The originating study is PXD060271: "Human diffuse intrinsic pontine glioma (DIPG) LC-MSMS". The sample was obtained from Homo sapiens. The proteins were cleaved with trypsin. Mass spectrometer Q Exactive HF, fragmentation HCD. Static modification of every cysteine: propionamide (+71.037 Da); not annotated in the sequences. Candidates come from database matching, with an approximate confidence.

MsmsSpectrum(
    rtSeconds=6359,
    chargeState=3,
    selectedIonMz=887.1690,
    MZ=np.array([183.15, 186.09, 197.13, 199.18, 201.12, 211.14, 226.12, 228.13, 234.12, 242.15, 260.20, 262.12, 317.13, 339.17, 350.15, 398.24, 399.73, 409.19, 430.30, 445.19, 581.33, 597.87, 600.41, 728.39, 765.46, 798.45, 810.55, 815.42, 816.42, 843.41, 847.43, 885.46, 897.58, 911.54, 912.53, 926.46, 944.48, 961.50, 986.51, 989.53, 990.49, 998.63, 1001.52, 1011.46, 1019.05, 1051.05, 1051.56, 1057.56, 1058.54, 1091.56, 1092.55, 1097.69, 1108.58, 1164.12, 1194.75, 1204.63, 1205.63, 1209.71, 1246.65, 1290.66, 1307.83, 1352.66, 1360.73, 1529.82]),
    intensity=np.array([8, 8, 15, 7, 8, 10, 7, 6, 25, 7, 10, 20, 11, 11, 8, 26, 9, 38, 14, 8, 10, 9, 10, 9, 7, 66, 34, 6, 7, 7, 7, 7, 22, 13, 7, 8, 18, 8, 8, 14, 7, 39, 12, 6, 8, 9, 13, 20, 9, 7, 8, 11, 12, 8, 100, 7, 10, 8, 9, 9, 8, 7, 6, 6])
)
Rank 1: NFFPIAGLEFSELPVTSPLGIAVIK
How sure: 99%
Precursor mass error: +6.7 ppm | Matched intensity: 46% | Bonds covered: 11 of 24 | Species: Homo sapiens | Measured neutral mass: 2658.485 Da | Order taken from the database: N1-F2, P4-E12, P18-L19, G20-I21, A22-V23, I24-K25
What each peak is: internal PI-CO 183.15; internal PV 197.13; internal VT 201.12; internal PI 211.14; a2 234.12; internal IAG 242.15; y2 260.20; b2 262.12; b3 409.19; y4 430.30; internal PIAGLE 581.33; y12 2+ 597.87; y6 600.41; y8 810.55; y9 897.58; y10 998.63; y11 1097.69; y12 1194.75; y13 1307.83; b12 1352.66